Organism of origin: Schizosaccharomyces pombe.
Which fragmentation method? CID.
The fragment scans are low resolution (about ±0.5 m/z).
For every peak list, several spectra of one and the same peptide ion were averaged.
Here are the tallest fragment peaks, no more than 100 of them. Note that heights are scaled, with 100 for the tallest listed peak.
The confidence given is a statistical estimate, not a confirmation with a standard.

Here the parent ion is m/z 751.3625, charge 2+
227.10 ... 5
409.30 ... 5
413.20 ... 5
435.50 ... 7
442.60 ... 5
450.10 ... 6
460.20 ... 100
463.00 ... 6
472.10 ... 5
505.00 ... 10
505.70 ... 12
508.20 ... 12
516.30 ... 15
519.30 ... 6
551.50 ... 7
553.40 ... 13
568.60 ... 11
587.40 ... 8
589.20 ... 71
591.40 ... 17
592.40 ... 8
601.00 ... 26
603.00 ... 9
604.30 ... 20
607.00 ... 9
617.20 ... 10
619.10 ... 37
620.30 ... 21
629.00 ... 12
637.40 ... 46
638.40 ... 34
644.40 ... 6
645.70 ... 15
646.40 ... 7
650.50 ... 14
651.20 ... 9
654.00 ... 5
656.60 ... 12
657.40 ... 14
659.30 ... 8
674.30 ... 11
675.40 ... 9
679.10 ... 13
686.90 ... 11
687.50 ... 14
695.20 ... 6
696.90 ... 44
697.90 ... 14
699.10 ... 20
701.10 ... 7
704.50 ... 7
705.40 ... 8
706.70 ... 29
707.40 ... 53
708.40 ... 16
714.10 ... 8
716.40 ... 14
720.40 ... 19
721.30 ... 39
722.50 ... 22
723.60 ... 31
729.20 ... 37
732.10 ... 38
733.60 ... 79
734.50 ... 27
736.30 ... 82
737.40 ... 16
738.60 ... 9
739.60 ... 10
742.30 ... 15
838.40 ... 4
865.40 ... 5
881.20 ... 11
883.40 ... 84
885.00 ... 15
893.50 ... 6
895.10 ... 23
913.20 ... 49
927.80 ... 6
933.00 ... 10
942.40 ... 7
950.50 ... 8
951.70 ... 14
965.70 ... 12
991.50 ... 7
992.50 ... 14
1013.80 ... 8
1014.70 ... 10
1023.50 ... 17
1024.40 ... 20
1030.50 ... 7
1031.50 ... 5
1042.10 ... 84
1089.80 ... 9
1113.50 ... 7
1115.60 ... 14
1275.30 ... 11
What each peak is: 460.20 (y4), 589.20 (y5 +E), 736.30 (y6 +F), 883.40 (y7 +F), 1115.60 (y9 +TM), 1275.30 (y10 +C(cam)), 227.10 (b2 +LL), 619.10 (b5 +C(cam)TM), 913.20 (b7 +FF), 865.40 (y7-H2O), 1024.40 (b8-H2O), 742.30 (p-H2O(2+)), 737.40 (y6 13C)
Plausible peptides: {"LLC(cam)TMFFEPSTR": 0.99}
Mods: carbamidomethylation on C3
Calculated monoisotopic mass: 1500.7105 Da
Intensity explained: 28%
Source protein: Multifunctional protein ura1 (ura1, Q09794)
Residues: 1977-1988